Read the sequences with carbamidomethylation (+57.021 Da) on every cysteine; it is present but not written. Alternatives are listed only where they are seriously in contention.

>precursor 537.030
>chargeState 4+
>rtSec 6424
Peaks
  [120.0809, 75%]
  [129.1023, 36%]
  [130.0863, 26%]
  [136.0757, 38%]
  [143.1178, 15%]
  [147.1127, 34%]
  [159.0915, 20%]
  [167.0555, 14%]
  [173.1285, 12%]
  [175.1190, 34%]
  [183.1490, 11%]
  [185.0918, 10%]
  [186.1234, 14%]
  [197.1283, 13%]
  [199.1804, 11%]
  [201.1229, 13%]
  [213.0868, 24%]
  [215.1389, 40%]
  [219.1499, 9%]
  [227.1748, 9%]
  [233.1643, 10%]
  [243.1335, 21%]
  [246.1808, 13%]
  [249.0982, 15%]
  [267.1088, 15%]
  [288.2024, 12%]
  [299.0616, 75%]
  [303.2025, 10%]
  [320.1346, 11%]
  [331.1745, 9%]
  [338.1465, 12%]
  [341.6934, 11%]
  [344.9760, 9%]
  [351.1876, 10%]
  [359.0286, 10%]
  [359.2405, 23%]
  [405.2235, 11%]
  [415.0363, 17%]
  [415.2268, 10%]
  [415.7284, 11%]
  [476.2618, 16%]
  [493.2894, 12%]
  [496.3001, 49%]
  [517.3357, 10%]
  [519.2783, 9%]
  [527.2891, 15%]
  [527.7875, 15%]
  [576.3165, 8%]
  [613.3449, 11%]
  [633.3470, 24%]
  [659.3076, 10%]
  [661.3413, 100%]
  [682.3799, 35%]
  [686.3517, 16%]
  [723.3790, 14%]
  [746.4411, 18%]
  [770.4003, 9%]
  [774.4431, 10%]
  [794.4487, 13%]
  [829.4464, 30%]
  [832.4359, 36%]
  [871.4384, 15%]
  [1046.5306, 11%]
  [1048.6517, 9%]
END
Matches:
1. RFTAQGLPDLN[Deamidated]HSQVYAVK: good
PTMs: deamidation on N11; Elemental formula: C96H149N27O29; Bonds covered: 8 of 18; From protein: Regulator of nonsense transcripts 1 (UPF1, Q92900); Taxon: Homo sapiens
Peak annotations: 120.0809 [immonium F], 129.1023 [y1-H2O], 130.0863 [y1-NH3], 136.0757 [immonium Y], 147.1127 [y1], 246.1808 [y2], 331.1745 [b6^2], 405.2235 [b3], 476.2618 [b4], 633.3470 [a6], 661.3413 [b6], 686.3517 [y12^2], 794.4487 [y7], 1046.5306 [y9]

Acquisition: The sample was sourced from Homo sapiens. Conditions of this sample: run type: fraction series; strain: HEK293; material: cells; dose: 250 µg peptide; fraction: 06. Peptides were produced with trypsin as the protease. Precursors were fragmented using HCD.